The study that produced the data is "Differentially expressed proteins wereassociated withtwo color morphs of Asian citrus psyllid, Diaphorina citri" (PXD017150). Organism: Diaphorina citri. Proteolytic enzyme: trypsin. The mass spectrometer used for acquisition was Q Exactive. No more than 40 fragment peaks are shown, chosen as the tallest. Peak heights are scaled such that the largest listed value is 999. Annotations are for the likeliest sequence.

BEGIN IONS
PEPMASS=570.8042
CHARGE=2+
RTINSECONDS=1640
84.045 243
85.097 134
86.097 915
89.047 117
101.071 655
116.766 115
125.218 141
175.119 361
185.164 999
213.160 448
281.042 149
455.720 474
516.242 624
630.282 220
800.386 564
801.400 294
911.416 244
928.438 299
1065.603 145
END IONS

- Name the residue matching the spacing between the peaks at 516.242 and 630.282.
  Between the peaks lies a gap of 114.040, matching asparagine (N), for which the residue mass is 114.043.

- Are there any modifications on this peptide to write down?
  None to report.

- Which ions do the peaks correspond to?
  y_1 +R (175.119), y_4 +PED (516.242), y_5 +N (630.282), y_7 +GL (800.386), y_8 +Q (928.438), b_2 +VL (213.160), y_8-NH3 (911.416), y_8-H2O++ (455.720), a_2 (185.164), Imm-E-H2O (84.045), Imm-L/I (86.097), Imm-Q (101.071)

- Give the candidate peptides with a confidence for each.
  1. VLQGLNPEDR: high, 99%

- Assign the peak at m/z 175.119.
  Ion: y_1. m/z: 175.119. Corresponds to the last residue (R), charge 1+.

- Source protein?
  Delta-1-pyrroline-5-carboxylate synthase (LOC103511889, A0A3Q0J2Y8), residues 431 to 440.

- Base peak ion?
  The ion a_2 accounts for m/z 185.164: the first 2 residues (VL), charge 1+, minus CO.

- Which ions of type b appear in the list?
  b2.